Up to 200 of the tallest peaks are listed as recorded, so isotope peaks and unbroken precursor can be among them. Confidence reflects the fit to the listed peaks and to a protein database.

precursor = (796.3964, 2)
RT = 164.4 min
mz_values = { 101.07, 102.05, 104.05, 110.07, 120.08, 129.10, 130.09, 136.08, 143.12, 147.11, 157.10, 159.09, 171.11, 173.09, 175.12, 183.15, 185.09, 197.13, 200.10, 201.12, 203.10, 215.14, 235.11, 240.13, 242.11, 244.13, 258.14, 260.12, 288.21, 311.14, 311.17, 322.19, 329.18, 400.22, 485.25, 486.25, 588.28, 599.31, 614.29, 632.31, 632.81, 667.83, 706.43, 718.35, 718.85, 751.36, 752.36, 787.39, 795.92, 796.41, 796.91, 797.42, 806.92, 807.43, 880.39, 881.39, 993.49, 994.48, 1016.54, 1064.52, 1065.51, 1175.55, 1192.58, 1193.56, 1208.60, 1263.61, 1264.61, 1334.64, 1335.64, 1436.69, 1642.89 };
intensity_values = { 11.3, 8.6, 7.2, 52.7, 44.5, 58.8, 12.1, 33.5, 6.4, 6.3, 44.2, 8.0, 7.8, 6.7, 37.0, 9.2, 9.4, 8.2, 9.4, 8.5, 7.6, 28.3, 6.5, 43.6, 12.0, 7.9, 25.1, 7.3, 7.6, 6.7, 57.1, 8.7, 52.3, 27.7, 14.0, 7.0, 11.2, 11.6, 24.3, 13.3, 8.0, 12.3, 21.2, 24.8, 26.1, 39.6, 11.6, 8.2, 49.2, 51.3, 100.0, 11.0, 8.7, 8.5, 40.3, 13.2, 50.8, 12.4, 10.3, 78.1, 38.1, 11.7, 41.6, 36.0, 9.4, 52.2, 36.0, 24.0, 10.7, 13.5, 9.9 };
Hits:
  [+43.0058]-ITAAQALEHEYFR - 0.90
Molecular formula: C71H106N20O22 | Calculated mass: 1590.7791 Da | Precursor error: -0.5 ppm | Measured neutral mass: 1590.778 Da | Stretches of unproven order: none
What each peak is:
| m/z | ion |
|---|---|
| 101.07 | immonium Q |
| 102.05 | immonium E |
| 110.07 | immonium H |
| 120.08 | immonium F |
| 129.10 | a1 |
| 136.08 | immonium Y |
| 157.10 | b1 |
| 173.09 | TA internal |
| 175.12 | y1 |
| 200.10 | AQ internal |
| 240.13 | b2-H2O |
| 244.13 | TAA internal |
| 258.14 | b2 |
| 311.14 | YF internal |
| 311.17 | b3-H2O |
| 322.19 | y2 |
| 329.18 | b3 |
| 400.22 | b4 |
| 485.25 | y3 |
| 588.28 | y9-NH3++ |
| 599.31 | b6 |
| 614.29 | y4 |
| 632.31 | y10++ |
| 632.81 | y10++ iso1 |
| 667.83 | y11++ |
| 718.35 | y12++ |
| 751.36 | y5 |
| 752.36 | y5 iso1 |
| 787.39 | parent-H2O++ |
| 880.39 | y6 |
| 881.39 | y6 iso1 |
| 993.49 | y7 |
| 1064.52 | y8 |
| 1175.55 | y9-NH3 |
| 1192.58 | y9 |
| 1263.61 | y10 |
| 1264.61 | y10 iso1 |
| 1334.64 | y11 |
| 1335.64 | y11 iso1 |

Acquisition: Proteolysis: trypsin. Mass spectrometer: Q Exactive.